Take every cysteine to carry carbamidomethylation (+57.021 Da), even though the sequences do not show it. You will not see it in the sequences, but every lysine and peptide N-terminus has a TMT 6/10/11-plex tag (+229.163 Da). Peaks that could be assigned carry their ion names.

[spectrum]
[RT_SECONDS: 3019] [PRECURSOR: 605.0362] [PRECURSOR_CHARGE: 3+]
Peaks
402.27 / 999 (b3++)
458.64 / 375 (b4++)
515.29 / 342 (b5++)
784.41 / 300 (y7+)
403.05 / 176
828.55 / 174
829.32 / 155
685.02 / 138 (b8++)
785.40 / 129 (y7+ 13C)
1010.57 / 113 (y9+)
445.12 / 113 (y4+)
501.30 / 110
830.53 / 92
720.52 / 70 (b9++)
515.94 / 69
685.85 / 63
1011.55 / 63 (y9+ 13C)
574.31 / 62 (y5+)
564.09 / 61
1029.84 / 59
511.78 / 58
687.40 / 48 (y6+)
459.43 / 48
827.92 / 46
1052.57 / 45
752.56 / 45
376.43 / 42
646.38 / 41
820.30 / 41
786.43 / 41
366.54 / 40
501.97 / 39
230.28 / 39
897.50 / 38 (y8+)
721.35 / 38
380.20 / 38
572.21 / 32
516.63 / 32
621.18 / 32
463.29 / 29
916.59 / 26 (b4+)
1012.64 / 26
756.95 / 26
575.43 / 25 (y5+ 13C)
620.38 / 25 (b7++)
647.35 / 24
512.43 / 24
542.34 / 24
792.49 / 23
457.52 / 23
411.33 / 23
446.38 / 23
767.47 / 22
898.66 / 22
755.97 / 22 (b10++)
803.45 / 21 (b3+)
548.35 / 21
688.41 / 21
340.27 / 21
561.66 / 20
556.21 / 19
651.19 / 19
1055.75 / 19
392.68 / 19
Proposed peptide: KTDILPLEAAQR
How sure: 99%
Modifications: only the fixed ones
Molecular formula: C75[13C]8H143N19[15N]2O23
Precursor mass error: -0.4 ppm
Share of listed intensity explained: 58%
Backbone bonds with an ion: 8 of 11
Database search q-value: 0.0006
Order not shown by the fragments: K1-D3, Q11-R12

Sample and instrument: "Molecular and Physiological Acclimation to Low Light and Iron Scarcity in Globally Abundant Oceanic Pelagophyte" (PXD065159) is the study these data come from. Origin (species): Pelagomonas calceolata. Sample conditions: strain: CCMP1756; material: cells; medium: Aquil synthetic seawater; mixed conditions: iron replete, deplete and resupply at high and low light, day and night, plus pooled reference; fraction: 4. The digest was prepared with trypsin. The peptide ions were fragmented by CID; the mass spectrometer was LTQ Orbitrap Velos. Fragments were measured at unit resolution, so match them within 0.5 m/z.